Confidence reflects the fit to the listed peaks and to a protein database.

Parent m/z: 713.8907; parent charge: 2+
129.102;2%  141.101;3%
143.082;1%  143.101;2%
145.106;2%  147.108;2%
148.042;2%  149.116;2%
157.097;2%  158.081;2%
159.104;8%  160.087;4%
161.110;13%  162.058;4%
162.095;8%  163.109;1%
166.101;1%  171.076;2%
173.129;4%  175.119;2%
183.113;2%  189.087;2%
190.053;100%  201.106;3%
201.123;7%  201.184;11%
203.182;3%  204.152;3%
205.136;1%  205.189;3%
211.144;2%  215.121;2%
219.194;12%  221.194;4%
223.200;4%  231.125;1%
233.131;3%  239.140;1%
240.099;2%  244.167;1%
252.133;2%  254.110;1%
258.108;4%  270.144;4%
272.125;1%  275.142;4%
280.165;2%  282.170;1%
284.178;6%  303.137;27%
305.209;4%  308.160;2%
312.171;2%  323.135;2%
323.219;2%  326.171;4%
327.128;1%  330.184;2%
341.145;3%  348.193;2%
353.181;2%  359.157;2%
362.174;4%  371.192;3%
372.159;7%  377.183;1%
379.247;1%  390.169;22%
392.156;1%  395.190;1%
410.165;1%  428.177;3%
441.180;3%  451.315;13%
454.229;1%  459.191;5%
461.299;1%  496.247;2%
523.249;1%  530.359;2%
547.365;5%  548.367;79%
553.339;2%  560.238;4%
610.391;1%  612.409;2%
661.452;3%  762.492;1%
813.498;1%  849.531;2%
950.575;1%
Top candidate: [+42.0106]-M[+15.9949]LSSTSTIPK[+304.2054]
Confidence in the match: 0.99
Error: -1.6 ppm
Matched intensity: 63%
Backbone bonds with an ion: 9 of 9
From protein: Uncharacterized protein (PTTT1_LOCUS10412, A0A8J9TGJ5)
Order taken from the database: none
Fragment ions: {"a_1": 162.058, "internal ST-H2O": 171.076, "internal LS-CO": 173.129, "internal LS-H2O": 183.113, "internal ST": 189.087, "b_1": 190.053, "internal LS": 201.123, "internal IP": 211.144, "b_2-CH4SO": 239.140, "a_2": 275.142, "b_2": 303.137, "tag ion": 305.209, "b_3-CH4SO": 326.171, "a_3": 362.174, "b_3-H2O": 372.159, "b_3": 390.169, "y_1": 451.315, "b_4-H2O": 459.191, "y_2-H2O": 530.359, "y_2": 548.367, "b_5-H2O": 560.238, "y_3": 661.452, "y_4": 762.492, "y_5": 849.531, "y_6": 950.575}

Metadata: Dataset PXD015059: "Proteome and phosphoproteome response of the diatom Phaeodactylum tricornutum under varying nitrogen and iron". Sample from Phaeodactylum tricornutum. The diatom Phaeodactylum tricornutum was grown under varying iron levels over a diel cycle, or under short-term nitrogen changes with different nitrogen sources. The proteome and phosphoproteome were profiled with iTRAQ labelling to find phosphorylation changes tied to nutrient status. Experimental condition: material: cells. Digestion: trypsin. Mass spectrometer used: LTQ Orbitrap Velos.